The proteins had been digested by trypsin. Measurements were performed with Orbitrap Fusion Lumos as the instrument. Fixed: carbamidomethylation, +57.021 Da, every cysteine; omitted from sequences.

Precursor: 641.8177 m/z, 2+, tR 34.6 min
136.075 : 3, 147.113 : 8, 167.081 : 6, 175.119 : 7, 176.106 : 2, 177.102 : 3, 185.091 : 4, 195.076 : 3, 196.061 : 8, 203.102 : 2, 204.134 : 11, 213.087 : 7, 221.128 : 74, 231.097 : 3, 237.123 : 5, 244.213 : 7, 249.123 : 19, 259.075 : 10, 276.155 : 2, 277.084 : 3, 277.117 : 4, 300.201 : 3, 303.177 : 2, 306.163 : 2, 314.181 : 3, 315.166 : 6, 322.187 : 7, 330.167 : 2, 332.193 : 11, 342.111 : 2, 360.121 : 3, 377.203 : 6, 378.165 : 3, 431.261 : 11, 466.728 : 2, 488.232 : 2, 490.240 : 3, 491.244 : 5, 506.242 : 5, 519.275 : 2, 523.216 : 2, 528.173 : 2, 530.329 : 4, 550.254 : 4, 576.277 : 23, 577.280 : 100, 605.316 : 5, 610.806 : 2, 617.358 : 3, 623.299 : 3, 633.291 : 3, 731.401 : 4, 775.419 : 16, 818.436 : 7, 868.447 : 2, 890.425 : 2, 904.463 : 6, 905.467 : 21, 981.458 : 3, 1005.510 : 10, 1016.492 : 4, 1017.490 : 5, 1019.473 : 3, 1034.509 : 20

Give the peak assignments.
mz,ion
147.113,y1 +K
204.134,y2 +G
332.193,y3 +Q
431.261,y4 +V
530.329,y5 +V
617.358,y6 +S
731.401,y7 +N
818.436,y8 +S
905.467,y9 +S
1034.509,y10 +E
249.123,b2 +TF
378.165,b3 +E
314.181,y3-H2O
315.166,y3-NH3
1016.492,y10-H2O
1017.490,y10-NH3
221.128,a2

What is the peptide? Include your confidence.
TFESSNSVVQGK 99%

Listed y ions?
y1, y2, y3, y4, y5, y6, y7, y8, y9 and y10.

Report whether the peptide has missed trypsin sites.
Count: 0.

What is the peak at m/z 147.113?
Identity of m/z 147.113: y1 - the last residue (K), charge 1+.

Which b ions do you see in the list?
b2 and b3.